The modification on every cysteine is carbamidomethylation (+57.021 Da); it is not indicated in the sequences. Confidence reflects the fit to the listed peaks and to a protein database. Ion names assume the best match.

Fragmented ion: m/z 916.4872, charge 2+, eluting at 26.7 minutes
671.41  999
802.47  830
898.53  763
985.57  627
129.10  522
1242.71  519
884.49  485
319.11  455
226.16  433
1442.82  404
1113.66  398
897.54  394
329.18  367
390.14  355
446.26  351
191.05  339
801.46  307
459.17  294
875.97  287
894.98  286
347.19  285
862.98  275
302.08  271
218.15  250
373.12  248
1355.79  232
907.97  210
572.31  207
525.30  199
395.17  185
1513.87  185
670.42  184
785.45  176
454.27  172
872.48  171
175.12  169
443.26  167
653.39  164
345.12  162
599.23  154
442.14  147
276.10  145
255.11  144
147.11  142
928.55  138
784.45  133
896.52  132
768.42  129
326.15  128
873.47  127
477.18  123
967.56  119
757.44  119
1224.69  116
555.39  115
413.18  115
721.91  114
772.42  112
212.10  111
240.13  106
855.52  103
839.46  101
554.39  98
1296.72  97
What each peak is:
y1-18 129.10
y1 147.11
b1 191.05
y2 218.15
int(PK) 226.16
b2-64 255.11
b2-17 302.08
b2 319.11
b3-64 326.15
y3-18 329.18
y3 347.19
b3-17 373.12
b3 390.14
b4-64 413.18
y4 446.26
int(PKVE) 454.27
b4-18 459.17
b4 477.18
int(PKVEA) 525.30
y6-18 653.39
y6 671.41
y14^2 721.91
y15^2 757.44
p-64^2 884.49
p-17^2 907.97
y9 928.55
y10-18 967.56
y10 985.57
y11 1113.66
y12-18 1224.69
y12 1242.71
y13 1355.79
y14 1442.82
y15 1513.87
Peptide candidates: {"[Carbamyl]-M[Oxidation]QASIEKGGSLPKVEAK": 0.99}
Modifications: carbamylation on the N-terminus and oxidation on M1; Molecular formula: C77H134N22O27S; Calculated monoisotopic mass: 1830.9509 Da; Mass error: +4.9 ppm; Intensity explained: 61%; Backbone bonds with an ion: 13 of 16; Source protein: Nucleophosmin (NPM1, P06748); Location: 251-267; Species: Homo sapiens; Observed mass: 1830.960 Da

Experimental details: The biological material was derived from Homo sapiens. Conditions of this sample: clinical group: histologically normal; time: adult; material: natural killer cells; extract: basic reversed-phase peptide fractionation; method: basic reversed-phase fractionation, LTQ Orbitrap Elite; fraction: 28. Digestion enzyme: trypsin. How were the ions fragmented? By HCD.